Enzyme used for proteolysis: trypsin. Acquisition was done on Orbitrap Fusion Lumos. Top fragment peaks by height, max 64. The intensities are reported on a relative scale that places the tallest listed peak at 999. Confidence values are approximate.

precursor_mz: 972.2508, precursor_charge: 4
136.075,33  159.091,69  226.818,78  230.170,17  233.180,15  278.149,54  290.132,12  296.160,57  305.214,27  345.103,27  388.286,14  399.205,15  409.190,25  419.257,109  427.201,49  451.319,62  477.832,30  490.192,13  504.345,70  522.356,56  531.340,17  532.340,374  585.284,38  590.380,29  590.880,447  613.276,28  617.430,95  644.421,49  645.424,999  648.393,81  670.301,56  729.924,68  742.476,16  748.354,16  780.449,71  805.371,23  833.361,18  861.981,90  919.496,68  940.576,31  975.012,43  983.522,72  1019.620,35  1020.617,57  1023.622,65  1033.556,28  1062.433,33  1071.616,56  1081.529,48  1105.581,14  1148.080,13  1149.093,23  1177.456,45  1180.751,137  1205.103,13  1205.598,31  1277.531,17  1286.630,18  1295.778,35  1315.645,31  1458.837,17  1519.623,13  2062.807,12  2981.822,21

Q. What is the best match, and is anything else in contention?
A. [TMTpro]-NLIPPTMWGYNDDVQDYTYDPEK[TMTpro]AK[TMTpro] - 0.99

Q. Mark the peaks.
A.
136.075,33[imm(Y)]  159.091,69[imm(W)]  226.818,78[?]  230.170,17[?]  233.180,15[?]  278.149,54[internal-PPT-18]  290.132,12[?]  296.160,57[internal-PPT]  305.214,27[whole tag]  345.103,27[internal-NDD]  388.286,14[?]  399.205,15[?]  409.190,25[?]  419.257,109[b1]  427.201,49[internal-PPTM]  451.319,62[y1]  477.832,30[y3^2+]  490.192,13[?]  504.345,70[a2]  522.356,56[y2]  531.340,17[?]  532.340,374[b2]  585.284,38[?]  590.380,29[?]  590.880,447[y5^2+]  613.276,28[internal-PPTMW]  617.430,95[a3]  644.421,49[?]  645.424,999[b3]  648.393,81[y6^2+]  670.301,56[internal-PPTMWG]  729.924,68[y7^2+]  742.476,16[b4]  748.354,16[?]  780.449,71[y8^2+]  805.371,23[?]  833.361,18[?]  861.981,90[y9^2+]  919.496,68[y10^2+]  940.576,31[b6]  975.012,43[y11-17^2+]  983.522,72[y11^2+]  1019.620,35[?]  1020.617,57[?]  1023.622,65[?]  1033.556,28[?]  1062.433,33[?]  1071.616,56[b7]  1081.529,48[?]  1105.581,14[?]  1148.080,13[y14^2+]  1149.093,23[?]  1177.456,45[?]  1180.751,137[y5]  1205.103,13[y15^2+]  1205.598,31[y15^2+ 13C]  1277.531,17[?]  1286.630,18[y16^2+]  1295.778,35[y6]  1315.645,31[?]  1458.837,17[y7]  1519.623,13[?]  2062.807,12[?]  2981.822,21[?]

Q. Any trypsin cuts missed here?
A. 1 missed, following K23.

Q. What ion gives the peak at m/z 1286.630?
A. That peak, m/z 1286.630, is y16^2+: the last 16 residues (YNDDVQDYTYDPEKAK), charge 2+.

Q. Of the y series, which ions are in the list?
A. y1, y2, y3, y5, y6, y7, y8, y9, y10, y11, y14, y15 and y16.